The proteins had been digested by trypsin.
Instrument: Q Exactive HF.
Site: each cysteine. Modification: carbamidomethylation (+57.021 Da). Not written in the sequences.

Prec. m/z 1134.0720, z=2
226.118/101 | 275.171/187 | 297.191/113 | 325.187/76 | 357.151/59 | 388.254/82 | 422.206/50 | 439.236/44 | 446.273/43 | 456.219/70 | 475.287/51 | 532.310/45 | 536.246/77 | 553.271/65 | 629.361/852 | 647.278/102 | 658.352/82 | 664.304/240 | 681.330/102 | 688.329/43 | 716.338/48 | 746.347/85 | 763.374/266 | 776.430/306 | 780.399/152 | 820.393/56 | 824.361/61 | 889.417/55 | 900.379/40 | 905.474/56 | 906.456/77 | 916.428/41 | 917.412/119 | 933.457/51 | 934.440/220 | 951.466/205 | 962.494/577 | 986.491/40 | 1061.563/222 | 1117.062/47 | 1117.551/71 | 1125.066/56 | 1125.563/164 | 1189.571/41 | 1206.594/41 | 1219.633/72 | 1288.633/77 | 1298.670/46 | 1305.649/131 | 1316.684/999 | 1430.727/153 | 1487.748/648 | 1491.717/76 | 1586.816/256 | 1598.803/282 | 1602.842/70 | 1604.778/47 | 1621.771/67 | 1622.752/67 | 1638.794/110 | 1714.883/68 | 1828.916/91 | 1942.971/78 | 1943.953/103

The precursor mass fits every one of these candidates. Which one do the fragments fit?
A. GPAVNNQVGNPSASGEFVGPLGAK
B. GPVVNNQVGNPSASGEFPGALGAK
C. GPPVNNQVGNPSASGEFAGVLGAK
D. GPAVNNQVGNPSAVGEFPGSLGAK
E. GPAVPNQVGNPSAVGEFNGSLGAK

D = GPAVNNQVGNPSAVGEFPGSLGAK. Matched b and y ions per candidate: 19 for A, 3 for B, 2 for C, 27 for D and 8 for E.

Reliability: 0.99
Fragment annotation:
- 226.118: b3
- 275.171: y3
- 297.191: a4
- 325.187: b4
- 357.151: NNQ internal
- 388.254: y4
- 422.206: b5-17
- 456.219: VNNQ internal
- 475.287: y5
- 532.310: y6
- 536.246: b6-17
- 553.271: b6
- 629.361: y7
- 664.304: b7-17
- 681.330: b7
- 763.374: b8-17
- 776.430: y8
- 780.399: b8
- 820.393: b9-17
- 905.474: y9
- 906.456: y19-17(2+)
- 933.457: b10-18
- 934.440: b10-17
- 951.466: b10
- 962.494: y10
- 1061.563: y11
- 1125.066: prec-18(2+)
- 1125.563: prec-17(2+)
- 1206.594: b13
- 1219.633: y13
- 1288.633: b14-17
- 1298.670: y14-18
- 1305.649: b14
- 1316.684: y14
- 1430.727: y15
- 1487.748: y16
- 1491.717: b16
- 1586.816: y17
- 1621.771: b17-17
- 1638.794: b17
- 1714.883: y18
- 1828.916: y19
- 1942.971: y20